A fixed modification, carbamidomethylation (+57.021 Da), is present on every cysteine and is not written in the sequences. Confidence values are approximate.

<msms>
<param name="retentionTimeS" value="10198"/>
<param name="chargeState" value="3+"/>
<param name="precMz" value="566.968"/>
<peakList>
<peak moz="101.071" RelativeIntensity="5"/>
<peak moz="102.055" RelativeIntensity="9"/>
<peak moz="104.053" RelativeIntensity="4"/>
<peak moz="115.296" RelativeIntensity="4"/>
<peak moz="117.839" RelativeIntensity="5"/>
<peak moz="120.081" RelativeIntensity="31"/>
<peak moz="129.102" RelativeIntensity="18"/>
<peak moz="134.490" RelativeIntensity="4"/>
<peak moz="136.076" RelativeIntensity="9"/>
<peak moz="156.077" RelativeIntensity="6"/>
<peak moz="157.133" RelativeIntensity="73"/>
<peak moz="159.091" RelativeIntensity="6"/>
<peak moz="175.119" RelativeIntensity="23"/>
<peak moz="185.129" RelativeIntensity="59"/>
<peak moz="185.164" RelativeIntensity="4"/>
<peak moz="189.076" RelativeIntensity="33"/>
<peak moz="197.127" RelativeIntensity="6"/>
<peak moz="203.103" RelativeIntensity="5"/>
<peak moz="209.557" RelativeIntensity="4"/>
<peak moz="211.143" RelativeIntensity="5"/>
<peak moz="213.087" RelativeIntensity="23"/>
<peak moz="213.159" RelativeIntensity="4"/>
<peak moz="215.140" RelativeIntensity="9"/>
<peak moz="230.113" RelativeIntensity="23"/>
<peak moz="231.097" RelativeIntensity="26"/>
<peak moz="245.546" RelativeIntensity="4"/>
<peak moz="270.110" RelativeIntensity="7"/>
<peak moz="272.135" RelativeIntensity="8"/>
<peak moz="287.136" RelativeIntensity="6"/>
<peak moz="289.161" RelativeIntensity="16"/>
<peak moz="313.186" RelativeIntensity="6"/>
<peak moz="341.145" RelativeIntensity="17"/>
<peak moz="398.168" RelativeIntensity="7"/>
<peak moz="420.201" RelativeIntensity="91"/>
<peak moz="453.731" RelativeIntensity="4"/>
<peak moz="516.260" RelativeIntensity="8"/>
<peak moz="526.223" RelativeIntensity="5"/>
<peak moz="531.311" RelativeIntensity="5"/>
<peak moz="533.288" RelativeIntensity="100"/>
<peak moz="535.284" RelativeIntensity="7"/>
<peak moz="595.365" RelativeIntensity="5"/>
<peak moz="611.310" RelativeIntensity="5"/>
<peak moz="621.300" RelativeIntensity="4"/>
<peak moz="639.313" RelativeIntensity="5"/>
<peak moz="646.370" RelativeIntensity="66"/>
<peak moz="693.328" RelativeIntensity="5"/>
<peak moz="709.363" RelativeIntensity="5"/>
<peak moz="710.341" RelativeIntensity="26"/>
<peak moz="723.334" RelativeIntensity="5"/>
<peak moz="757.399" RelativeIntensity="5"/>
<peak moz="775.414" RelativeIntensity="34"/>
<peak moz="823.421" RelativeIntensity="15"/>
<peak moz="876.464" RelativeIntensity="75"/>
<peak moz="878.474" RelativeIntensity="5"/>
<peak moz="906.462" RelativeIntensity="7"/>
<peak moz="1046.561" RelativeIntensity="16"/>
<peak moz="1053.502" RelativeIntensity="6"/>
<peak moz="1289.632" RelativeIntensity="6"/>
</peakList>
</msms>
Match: ALAGPDQGITEILMNR
Probability correct: 99%
Theoretical neutral mass: 1697.8771 Da
Intensity explained: 78%
Protein match: Enoyl-CoA hydratase domain-containing protein 2, mitochondrial (ECHDC2, Q86YB7)
Precursor neutral mass: 1697.882 Da
Fragment ions: y4+ (533.288), y3+ (420.201), y7+ (876.464), a2+ (157.133), y5+ (646.370), b2+ (185.129), y6+ (775.414), int TE (231.097), b8+ (710.341), int PD (213.087), y1+ (175.119), int PDQ (341.145), y2+ (289.161), y9+ (1046.561), b9+ (823.421), Imm-E (102.055), int IT (215.140), y4-NH3+ (516.260), y2-NH3+ (272.135), b10-H2O+ (906.462), int GPDQ (398.168), int GPD (270.110), int IT-H2O (197.127), b11+ (1053.502), b4+ (313.186), y11+ (1289.632), y6-H2O+ (757.399), Imm-Q (101.071), b8-NH3+ (693.328), int TE-CO (203.103), Imm-M (104.053)

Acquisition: The sample analysed here came from Homo sapiens. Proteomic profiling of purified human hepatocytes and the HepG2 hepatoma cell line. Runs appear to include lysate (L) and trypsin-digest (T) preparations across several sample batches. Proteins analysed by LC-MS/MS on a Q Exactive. Experimental condition: method: Q Exactive, LC-MS/MS. Cleaved with trypsin. Fragmented using HCD.